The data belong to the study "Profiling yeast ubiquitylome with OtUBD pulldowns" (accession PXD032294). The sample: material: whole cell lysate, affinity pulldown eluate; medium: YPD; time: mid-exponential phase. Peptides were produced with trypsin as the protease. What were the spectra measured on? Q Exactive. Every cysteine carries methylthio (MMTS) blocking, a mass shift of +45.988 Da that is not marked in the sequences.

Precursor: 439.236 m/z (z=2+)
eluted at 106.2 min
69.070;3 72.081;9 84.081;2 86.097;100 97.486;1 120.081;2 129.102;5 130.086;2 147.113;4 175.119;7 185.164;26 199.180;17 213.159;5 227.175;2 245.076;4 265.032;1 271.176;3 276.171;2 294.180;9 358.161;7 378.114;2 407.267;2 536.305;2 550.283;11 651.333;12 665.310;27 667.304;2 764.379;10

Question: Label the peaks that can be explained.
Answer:
mz,ion
72.081,immonium V
86.097,immonium L/I
175.119,y1
185.164,a2
199.180,internal-II-CO
213.159,b2
227.175,internal-II
265.032,internal-DC
271.176,y2-NH3
378.114,internal-DCI
550.283,y4
665.310,y5
764.379,y6

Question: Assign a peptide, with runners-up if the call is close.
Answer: IVDCIIR
Confidence in the match: firm